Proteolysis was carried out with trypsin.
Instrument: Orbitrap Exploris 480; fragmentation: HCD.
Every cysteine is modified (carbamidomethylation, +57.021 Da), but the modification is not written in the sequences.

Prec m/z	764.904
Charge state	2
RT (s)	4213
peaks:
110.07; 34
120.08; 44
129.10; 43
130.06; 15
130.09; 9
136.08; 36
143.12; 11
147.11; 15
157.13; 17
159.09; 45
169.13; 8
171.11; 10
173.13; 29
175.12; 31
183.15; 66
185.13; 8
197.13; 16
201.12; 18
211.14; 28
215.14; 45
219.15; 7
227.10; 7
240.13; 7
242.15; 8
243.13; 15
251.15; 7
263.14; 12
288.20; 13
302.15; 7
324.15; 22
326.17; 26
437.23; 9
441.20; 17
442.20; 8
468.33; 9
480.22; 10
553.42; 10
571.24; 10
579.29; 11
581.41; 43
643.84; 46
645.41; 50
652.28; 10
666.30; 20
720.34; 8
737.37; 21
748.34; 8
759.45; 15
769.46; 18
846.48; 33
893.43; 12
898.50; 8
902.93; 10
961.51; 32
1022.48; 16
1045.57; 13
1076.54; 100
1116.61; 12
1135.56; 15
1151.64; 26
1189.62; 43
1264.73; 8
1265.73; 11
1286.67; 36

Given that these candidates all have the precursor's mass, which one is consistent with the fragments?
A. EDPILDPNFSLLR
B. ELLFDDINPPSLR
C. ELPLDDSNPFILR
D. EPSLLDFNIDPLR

C

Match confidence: 99%
Assigned peaks:
120.08	immonium F
175.12	y_1+
215.14	a_2+
243.13	b_2+
288.20	y_2+
326.17	int(PLD)
441.20	int(PLDD)
643.84	y_11++
645.41	y_5+
759.45	y_6+
846.48	y_7+
961.51	y_8+
1076.54	y_9+
1189.62	y_10+
1286.67	y_11+
Likely co-fragmented peptide: LGIQAFEPVLVEGR [z=2] - b_2+ 171.11, y_7+ 769.46, y_8+ 898.50, y_9+ 1045.57, y_10+ 1116.61